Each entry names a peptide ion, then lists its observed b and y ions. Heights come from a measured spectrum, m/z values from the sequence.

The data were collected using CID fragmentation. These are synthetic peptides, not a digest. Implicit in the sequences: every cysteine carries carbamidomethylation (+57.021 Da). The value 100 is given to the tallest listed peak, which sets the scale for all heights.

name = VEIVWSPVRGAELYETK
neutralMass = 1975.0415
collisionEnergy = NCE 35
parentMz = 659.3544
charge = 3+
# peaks
mz=874.473, rel=100, assignment=y15^2;
mz=768.396, rel=69, assignment=y13^2;
mz=817.930, rel=50, assignment=y14^2;
mz=675.357, rel=23, assignment=y12^2;
mz=229.118, rel=9, assignment=b2;
mz=631.841, rel=8, assignment=y11^2;
mz=342.202, rel=7, assignment=b3;
mz=938.994, rel=6, assignment=y16^2;
mz=583.314, rel=5, assignment=y10^2;
mz=441.271, rel=5, assignment=b4;
mz=627.350, rel=5, assignment=b5;
mz=782.393, rel=2, assignment=y6;
mz=718.898, rel=2, assignment=b13^2;
mz=597.835, rel=2, assignment=b11^2;
mz=714.382, rel=1, assignment=b6;
mz=910.452, rel=1, assignment=y8;
mz=910.503, rel=1, assignment=b8;
mz=533.780, rel=1, assignment=y9^2;
mz=533.806, rel=1, assignment=b9^2;
mz=653.350, rel=1, assignment=y5;
mz=540.266, rel=1, assignment=y4;
mz=915.475, rel=1, assignment=b16^2;
mz=864.951, rel=1, assignment=b15^2;
mz=248.160, rel=1, assignment=y2;
mz=562.317, rel=1, assignment=b10^2;
mz=853.430, rel=1, assignment=y7;
mz=377.203, rel=1, assignment=y3;
mz=811.435, rel=1, assignment=b7;
mz=662.356, rel=1, assignment=b12^2;
mz=455.729, rel=1, assignment=y8^2;
mz=391.700, rel=1, assignment=y6^2;
mz=1066.553, rel=1, assignment=y9;
mz=1066.604, rel=1, assignment=b9;
mz=1194.663, rel=1, assignment=b11;
mz=427.219, rel=1, assignment=y7^2;
mz=270.637, rel=1, assignment=y4^2;
mz=327.179, rel=1, assignment=y5^2;
mz=1323.706, rel=1, assignment=b12;
mz=1165.621, rel=1, assignment=y10;
mz=1535.785, rel=1, assignment=y13;
mz=1436.790, rel=1, assignment=b13;
mz=1262.674, rel=1, assignment=y11;
mz=1123.626, rel=1, assignment=b10;
mz=1349.706, rel=1, assignment=y12
$$$$

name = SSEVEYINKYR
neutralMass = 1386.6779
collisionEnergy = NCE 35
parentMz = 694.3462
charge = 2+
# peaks
mz=856.468, rel=100, assignment=y6;
mz=985.510, rel=86, assignment=y7;
mz=580.320, rel=58, assignment=y4;
mz=542.793, rel=52, assignment=y8^2;
mz=607.290, rel=33, assignment=b10^2;
mz=607.314, rel=33, assignment=y9^2;
mz=1084.579, rel=20, assignment=y8;
mz=338.182, rel=19, assignment=y2;
mz=304.114, rel=14, assignment=b3;
mz=466.277, rel=14, assignment=y3;
mz=1213.573, rel=13, assignment=b10;
mz=1213.621, rel=13, assignment=y9;
mz=493.259, rel=11, assignment=y7^2;
mz=532.225, rel=9, assignment=b5;
mz=403.182, rel=8, assignment=b4;
mz=808.372, rel=7, assignment=b7;
mz=428.737, rel=6, assignment=y6^2;
mz=1050.510, rel=3, assignment=b9;
mz=922.415, rel=2, assignment=b8;
mz=347.206, rel=1, assignment=y5^2;
mz=525.759, rel=1, assignment=b9^2;
mz=1300.653, rel=1, assignment=y10
$$$$

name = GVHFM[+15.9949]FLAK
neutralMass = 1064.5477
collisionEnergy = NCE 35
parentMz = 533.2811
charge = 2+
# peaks
mz=455.236, rel=100, assignment=y7^2;
mz=331.234, rel=39, assignment=y3;
mz=504.770, rel=34, assignment=y8^2;
mz=772.406, rel=34, assignment=y6;
mz=919.449, rel=18, assignment=b8;
mz=294.156, rel=14, assignment=b3;
mz=848.412, rel=13, assignment=b7;
mz=625.338, rel=8, assignment=y5;
mz=478.302, rel=7, assignment=y4;
mz=218.150, rel=6, assignment=y2;
mz=909.465, rel=5, assignment=y7;
mz=441.224, rel=4, assignment=b4;
mz=588.260, rel=3, assignment=b5;
mz=735.328, rel=3, assignment=b6;
mz=460.228, rel=3, assignment=b8^2;
mz=386.707, rel=3, assignment=y6^2;
mz=313.173, rel=2, assignment=y5^2;
mz=424.710, rel=2, assignment=b7^2;
mz=221.116, rel=1, assignment=b4^2
$$$$

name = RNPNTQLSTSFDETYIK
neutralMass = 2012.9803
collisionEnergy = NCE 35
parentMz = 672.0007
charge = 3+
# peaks
mz=653.350, rel=100, assignment=y5;
mz=934.445, rel=89, assignment=b16^2;
mz=915.446, rel=67, assignment=y7;
mz=768.377, rel=52, assignment=y6;
mz=1002.478, rel=49, assignment=y8;
mz=412.722, rel=46, assignment=b7^2;
mz=796.371, rel=39, assignment=b14^2;
mz=711.353, rel=36, assignment=b6;
mz=595.782, rel=35, assignment=y10^2;
mz=877.903, rel=34, assignment=b15^2;
mz=524.308, rel=26, assignment=y4;
mz=506.762, rel=26, assignment=b9^2;
mz=550.278, rel=24, assignment=b10^2;
mz=423.260, rel=23, assignment=y3;
mz=1190.558, rel=23, assignment=y10;
mz=552.266, rel=23, assignment=y9^2;
mz=652.324, rel=21, assignment=y11^2;
mz=1103.526, rel=20, assignment=y9;
mz=824.437, rel=19, assignment=b7;
mz=583.295, rel=19, assignment=b5;
mz=745.847, rel=19, assignment=b13^2;
mz=456.238, rel=14, assignment=b8^2;
mz=368.204, rel=13, assignment=b3;
mz=911.469, rel=13, assignment=b8;
mz=501.743, rel=11, assignment=y8^2;
mz=260.197, rel=10, assignment=y2;
mz=1099.549, rel=9, assignment=b10;
mz=482.247, rel=9, assignment=b4;
mz=458.227, rel=8, assignment=y7^2;
mz=716.354, rel=8, assignment=y12^2;
mz=384.692, rel=7, assignment=y6^2;
mz=356.180, rel=7, assignment=b6^2;
mz=823.899, rel=7, assignment=y14^2;
mz=271.151, rel=7, assignment=b2;
mz=872.425, rel=5, assignment=y15^2;
mz=1246.617, rel=5, assignment=b11;
mz=327.179, rel=5, assignment=y5^2;
mz=929.447, rel=5, assignment=y16^2;
mz=1012.517, rel=4, assignment=b9;
mz=681.326, rel=4, assignment=b12^2;
mz=212.134, rel=4, assignment=y3^2;
mz=292.151, rel=3, assignment=b5^2;
mz=766.878, rel=3, assignment=y13^2;
mz=1303.642, rel=3, assignment=y11
$$$$

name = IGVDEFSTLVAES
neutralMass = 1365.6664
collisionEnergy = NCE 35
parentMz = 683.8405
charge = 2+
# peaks
mz=1061.551, rel=100, assignment=b10;
mz=661.319, rel=31, assignment=b6;
mz=962.483, rel=27, assignment=b9;
mz=1132.589, rel=26, assignment=b11;
mz=306.130, rel=18, assignment=y3;
mz=706.362, rel=12, assignment=y7;
mz=849.399, rel=10, assignment=b8;
mz=514.251, rel=10, assignment=b5;
mz=405.198, rel=10, assignment=y4;
mz=748.351, rel=10, assignment=b7;
mz=518.282, rel=9, assignment=y5;
mz=619.330, rel=6, assignment=y6;
mz=853.430, rel=5, assignment=y8;
mz=235.092, rel=4, assignment=y2;
mz=1261.631, rel=3, assignment=b12;
mz=270.181, rel=2, assignment=b3;
mz=385.208, rel=2, assignment=b4;
mz=982.473, rel=1, assignment=y9;
mz=1097.500, rel=1, assignment=y10;
mz=1253.590, rel=1, assignment=y12;
mz=1196.568, rel=1, assignment=y11
$$$$

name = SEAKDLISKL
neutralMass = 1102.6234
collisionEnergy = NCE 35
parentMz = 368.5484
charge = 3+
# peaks
mz=444.282, rel=100, assignment=y8^2;
mz=347.229, rel=34, assignment=y3;
mz=217.082, rel=16, assignment=b2;
mz=460.313, rel=12, assignment=y4;
mz=644.325, rel=11, assignment=b6;
mz=322.666, rel=5, assignment=b6^2;
mz=230.660, rel=5, assignment=y4^2;
mz=508.803, rel=3, assignment=y9^2;
mz=379.208, rel=2, assignment=b7^2;
mz=408.763, rel=2, assignment=y7^2;
mz=531.241, rel=2, assignment=b5;
mz=688.424, rel=1, assignment=y6;
mz=287.202, rel=1, assignment=y5^2;
mz=573.397, rel=1, assignment=y5;
mz=266.124, rel=1, assignment=b5^2;
mz=288.119, rel=1, assignment=b3;
mz=260.197, rel=1, assignment=y2;
mz=132.102, rel=1, assignment=y1;
mz=486.772, rel=1, assignment=b9^2;
mz=757.409, rel=1, assignment=b7;
mz=416.214, rel=1, assignment=b4;
mz=422.724, rel=1, assignment=b8^2;
mz=344.716, rel=1, assignment=y6^2;
mz=174.118, rel=1, assignment=y3^2;
mz=844.441, rel=1, assignment=b8;
mz=208.611, rel=1, assignment=b4^2;
mz=816.519, rel=1, assignment=y7
$$$$

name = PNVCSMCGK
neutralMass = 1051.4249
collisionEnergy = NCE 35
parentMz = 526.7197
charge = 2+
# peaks
mz=841.336, rel=100, assignment=y7;
mz=742.268, rel=92, assignment=y6;
mz=212.103, rel=52, assignment=b2;
mz=582.237, rel=51, assignment=y5;
mz=955.379, rel=38, assignment=y8;
mz=495.205, rel=34, assignment=y4;
mz=311.171, rel=31, assignment=b3;
mz=471.202, rel=18, assignment=b4;
mz=364.165, rel=18, assignment=y3;
mz=906.327, rel=13, assignment=b8;
mz=478.193, rel=11, assignment=y8^2;
mz=689.275, rel=9, assignment=b6;
mz=204.134, rel=7, assignment=y2;
mz=849.305, rel=6, assignment=b7;
mz=558.234, rel=5, assignment=b5;
mz=371.638, rel=4, assignment=y6^2;
mz=421.172, rel=3, assignment=y7^2;
mz=248.106, rel=1, assignment=y4^2
$$$$